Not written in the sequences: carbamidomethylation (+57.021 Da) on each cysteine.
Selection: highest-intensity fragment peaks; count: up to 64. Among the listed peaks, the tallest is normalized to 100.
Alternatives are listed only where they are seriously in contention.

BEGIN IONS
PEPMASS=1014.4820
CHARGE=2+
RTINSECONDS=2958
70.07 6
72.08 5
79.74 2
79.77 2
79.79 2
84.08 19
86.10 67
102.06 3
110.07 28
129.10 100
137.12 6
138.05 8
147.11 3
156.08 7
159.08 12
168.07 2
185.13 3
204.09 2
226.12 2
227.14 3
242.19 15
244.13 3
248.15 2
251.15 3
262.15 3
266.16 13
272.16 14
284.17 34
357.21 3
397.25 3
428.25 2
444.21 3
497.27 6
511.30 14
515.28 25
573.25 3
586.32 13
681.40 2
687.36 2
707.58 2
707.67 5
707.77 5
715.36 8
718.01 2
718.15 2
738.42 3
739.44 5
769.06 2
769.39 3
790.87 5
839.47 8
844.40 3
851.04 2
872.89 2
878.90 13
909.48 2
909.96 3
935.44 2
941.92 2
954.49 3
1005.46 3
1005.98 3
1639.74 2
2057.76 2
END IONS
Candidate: SAIKDAEEDDDTGGINLHK
Reliability: almost certain, 99%
Also possible: n/a
PTMs: none; Formula: C83H134N24O35; Calculated monoisotopic mass: 2026.9443 Da; Error: +2.5 ppm; Share of listed intensity explained: 81%; Cleavages seen: 14 of 18; From protein: Probable ATP-dependent RNA helicase DDX10 (DDX10, Q13206); Species: Homo sapiens; Precursor neutral mass: 2026.949 Da; Stretches of unproven order: S1-A2, K4-D5, G14-I15
Fragment ions:
84.08: immonium K-NH3
86.10: immonium L/I
102.06: immonium E
110.07: immonium H
129.10: y(1)-H2O
147.11: y(1)
159.08: b(2)
185.13: AI internal
242.19: IK internal
244.13: KD internal
251.15: LH internal
266.16: y(2)-H2O
272.16: b(3)
284.17: y(2)
357.21: IKD internal
397.25: y(3)
428.25: AIKD internal
444.21: KDAE internal
497.27: b(5)-H2O
511.30: y(4)
515.28: b(5)
586.32: b(6)
681.40: y(6)
687.36: a(7)
715.36: b(7)
738.42: y(7)
839.47: y(8)
844.40: b(8)
872.89: b(17)²⁺
878.90: y(16)²⁺
935.44: y(17)²⁺
954.49: y(9)
1005.46: precursor-H2O²⁺
1005.98: precursor-NH3²⁺

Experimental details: Sample: Homo sapiens. Sample details: strain: U2OS; material: cells; extract: nuclear fraction; method: SILAC labelling, Q Exactive. Protease used: trypsin. Ion dissociation was performed by HCD.